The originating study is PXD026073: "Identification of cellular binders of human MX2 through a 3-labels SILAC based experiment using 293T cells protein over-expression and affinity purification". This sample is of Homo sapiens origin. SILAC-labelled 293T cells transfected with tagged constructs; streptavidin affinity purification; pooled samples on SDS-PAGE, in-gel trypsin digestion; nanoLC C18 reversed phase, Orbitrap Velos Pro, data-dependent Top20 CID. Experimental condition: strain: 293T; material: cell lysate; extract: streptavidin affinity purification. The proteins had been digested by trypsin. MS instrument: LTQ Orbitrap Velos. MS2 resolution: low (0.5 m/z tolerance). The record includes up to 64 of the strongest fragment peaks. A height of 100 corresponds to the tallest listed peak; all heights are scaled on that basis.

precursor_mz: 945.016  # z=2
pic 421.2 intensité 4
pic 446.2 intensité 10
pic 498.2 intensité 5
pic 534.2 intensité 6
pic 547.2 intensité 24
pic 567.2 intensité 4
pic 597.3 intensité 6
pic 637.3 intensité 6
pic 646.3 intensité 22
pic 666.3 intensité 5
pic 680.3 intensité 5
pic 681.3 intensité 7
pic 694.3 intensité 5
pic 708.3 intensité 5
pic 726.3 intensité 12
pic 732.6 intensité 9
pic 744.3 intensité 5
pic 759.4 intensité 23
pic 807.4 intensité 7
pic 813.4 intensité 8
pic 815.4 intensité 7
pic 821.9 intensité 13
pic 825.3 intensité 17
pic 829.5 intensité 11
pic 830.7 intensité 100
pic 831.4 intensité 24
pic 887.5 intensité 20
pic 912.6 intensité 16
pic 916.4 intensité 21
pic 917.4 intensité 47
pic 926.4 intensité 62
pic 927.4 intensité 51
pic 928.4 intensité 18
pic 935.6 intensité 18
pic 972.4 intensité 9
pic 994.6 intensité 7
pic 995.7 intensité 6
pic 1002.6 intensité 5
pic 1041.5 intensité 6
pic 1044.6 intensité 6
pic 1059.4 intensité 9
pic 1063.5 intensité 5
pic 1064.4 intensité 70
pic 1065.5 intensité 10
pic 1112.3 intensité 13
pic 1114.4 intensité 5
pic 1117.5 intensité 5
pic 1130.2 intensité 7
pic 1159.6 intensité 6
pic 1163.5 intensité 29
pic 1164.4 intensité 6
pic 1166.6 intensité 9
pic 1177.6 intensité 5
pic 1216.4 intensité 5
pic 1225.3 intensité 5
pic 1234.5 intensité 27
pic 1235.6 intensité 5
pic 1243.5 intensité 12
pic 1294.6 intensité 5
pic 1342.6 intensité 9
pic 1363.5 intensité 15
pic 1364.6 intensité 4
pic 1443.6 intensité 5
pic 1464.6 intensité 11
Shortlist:
1) DLPVTEAVFSALVTGHAR(+6.02) | confident, 99%
Modified residues: a heavy SILAC label on R18; Molecular formula: C78[13C]6H135N23O26; Monoisotopic mass: 1888.0150 Da; Cleavages seen: 13 of 17; Measured neutral mass: 1888.017 Da; Order not fixed by the main ion series: P3-V4, G15-R18
Explained peaks: y(10) 1064.4 | y(9) 917.4 | y(11) 1163.5 | y(12) 1234.5 | y(5) 547.2 | y(16)^2 831.4 | y(7) 759.4 | y(6) 646.3 | y(17)^2 887.5 | b(8) 825.3 | y(13) 1363.5 | y(16)-18^2 821.9 | b(12) 1243.5 | b(7) 726.3 | y(14) 1464.6 | y(10) 13C 1065.5 | y(4) 446.2 | b(13) 1342.6 | b(9) 972.4 | b(10) 1059.4 | y(8)-17 813.4 | b(8)-18 807.4 | b(10)-18 1041.5 | y(11) 13C 1164.4 | b(6)-18 637.3 | a(5) 498.2 | y(12) 13C 1235.6 | b(7)-18 708.3 | b(14) 1443.6 | y(13) 13C 1364.6